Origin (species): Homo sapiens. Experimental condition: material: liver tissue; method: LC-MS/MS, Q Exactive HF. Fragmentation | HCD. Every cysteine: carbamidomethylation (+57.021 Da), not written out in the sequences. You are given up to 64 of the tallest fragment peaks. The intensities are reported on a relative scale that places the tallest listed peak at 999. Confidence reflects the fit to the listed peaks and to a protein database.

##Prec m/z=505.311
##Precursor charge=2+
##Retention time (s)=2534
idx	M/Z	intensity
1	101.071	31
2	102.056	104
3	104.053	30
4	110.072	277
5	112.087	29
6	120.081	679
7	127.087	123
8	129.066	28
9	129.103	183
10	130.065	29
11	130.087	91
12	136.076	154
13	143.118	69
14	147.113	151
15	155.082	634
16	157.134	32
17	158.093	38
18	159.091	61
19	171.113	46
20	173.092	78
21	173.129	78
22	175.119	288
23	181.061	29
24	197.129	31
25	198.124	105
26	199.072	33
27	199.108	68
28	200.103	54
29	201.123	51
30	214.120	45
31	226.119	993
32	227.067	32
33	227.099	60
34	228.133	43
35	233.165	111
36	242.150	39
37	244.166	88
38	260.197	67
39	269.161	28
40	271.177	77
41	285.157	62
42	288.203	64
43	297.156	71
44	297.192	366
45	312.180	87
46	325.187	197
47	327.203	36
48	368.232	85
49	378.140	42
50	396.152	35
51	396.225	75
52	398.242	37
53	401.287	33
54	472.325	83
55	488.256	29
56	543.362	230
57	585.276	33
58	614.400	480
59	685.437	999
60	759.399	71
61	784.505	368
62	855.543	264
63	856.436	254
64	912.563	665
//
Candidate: PGAVAAAAILR
Chance of being right: 0.99
Calculated mass: 1008.6080 Da | Matched intensity: 67% | Source protein: Triokinase/FMN cyclase (TKFC, Q3LXA3) | Protein positions: 557-567 | Taxon: Homo sapiens | Neutral mass: 1008.607 Da | Residues the ladder does not order: none
Peaks accounted for: y1 (175.12), y2 (288.20), y3 (401.29), y4 (472.33), y5 (543.36), y6 (614.40), y7 (685.44), y8 (784.51), y9 (855.54), y10 (912.56), b2 (155.08), b3 (226.12), b4 (325.19), b5 (396.23), y1-NH3 (158.09), y2-NH3 (271.18), a2 (127.09), a3 (198.12), a4 (297.19), a5 (368.23), int GA-CO (101.07), int GA (129.07), int AV-CO (143.12), int AV (171.11), int AAA (214.12), int GAV (228.13), int AVA (242.15), int AAAA (285.16), int AAAI (327.20), imm(R-NH3) (112.09)